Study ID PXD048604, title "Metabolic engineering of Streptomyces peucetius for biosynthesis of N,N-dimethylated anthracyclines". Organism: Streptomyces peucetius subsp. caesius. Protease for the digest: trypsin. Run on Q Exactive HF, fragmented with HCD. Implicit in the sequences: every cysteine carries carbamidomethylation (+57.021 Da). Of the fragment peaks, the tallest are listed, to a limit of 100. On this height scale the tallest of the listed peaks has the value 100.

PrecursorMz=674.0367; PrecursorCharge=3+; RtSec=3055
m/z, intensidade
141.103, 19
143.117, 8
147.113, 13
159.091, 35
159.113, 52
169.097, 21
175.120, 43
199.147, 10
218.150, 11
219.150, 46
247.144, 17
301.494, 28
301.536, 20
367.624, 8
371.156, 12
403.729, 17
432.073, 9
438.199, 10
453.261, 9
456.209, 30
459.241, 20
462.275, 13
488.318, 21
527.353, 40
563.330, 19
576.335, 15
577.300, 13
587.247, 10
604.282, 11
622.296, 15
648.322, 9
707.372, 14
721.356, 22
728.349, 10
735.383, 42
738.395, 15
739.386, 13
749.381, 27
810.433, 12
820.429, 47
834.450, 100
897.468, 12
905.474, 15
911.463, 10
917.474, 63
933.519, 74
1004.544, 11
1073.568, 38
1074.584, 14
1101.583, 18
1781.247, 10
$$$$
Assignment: IGQHADLVVVAPATADMLAK
Confidence: secure, 99%
Precursor error: +3.0 ppm | Bonds covered: 11 of 19 | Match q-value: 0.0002 | From protein: Coenzyme A biosynthesis bifunctional protein CoaBC (coaBC, A0ABY6I5B3) | Residues: 82-101 | Protein's organism: Streptomyces peucetius | Order not shown by the fragments: I1-D6, V10-A11, T14-A15, M17-L18
Peak annotations: a2 (143.12) | y1 (147.11) | y2 (218.15) | int(PATAD) (456.21) | y9^2 (459.24) | y4 (462.28) | y5 (577.30) | int(PATADM) (587.25) | b6-18 (604.28) | b6 (622.30) | b7 (735.38) | y7 (749.38) | y8 (820.43) | b8 (834.45) | y9 (917.47) | b9 (933.52)